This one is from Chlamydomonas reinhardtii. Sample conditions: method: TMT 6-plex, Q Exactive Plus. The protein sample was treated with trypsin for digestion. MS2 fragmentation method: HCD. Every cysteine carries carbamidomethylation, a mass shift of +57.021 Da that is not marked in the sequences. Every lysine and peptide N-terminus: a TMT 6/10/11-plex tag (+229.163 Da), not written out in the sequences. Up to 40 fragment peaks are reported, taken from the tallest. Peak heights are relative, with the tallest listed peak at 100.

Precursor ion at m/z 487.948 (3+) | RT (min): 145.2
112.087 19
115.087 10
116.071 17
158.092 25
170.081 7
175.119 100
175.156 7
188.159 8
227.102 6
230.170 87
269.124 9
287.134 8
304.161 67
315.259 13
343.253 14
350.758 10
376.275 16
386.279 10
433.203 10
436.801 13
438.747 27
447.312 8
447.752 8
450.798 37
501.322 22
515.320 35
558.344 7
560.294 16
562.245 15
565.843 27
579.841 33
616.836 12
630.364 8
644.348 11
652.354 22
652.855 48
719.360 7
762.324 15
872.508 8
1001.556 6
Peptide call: IKAEEEER
Probability: 99%
PTMs: only the fixed ones | Formula: C57[13C]8H110N14[15N]2O21 | Share of listed intensity explained: 63% | Order not shown by the fragments: none
Fragment matches: 112.087 immonium R-NH3, 158.092 y1-NH3, 175.119 y1, 230.170 whole tag, 287.134 y2-NH3, 304.161 y2, 315.259 a1, 343.253 b1, 350.758 b2²⁺, 386.279 b3²⁺, 433.203 y3, 450.798 b4²⁺, 515.320 b5²⁺, 558.344 internal-KAE, 560.294 y7²⁺, 562.245 y4, 579.841 b6²⁺, 762.324 y6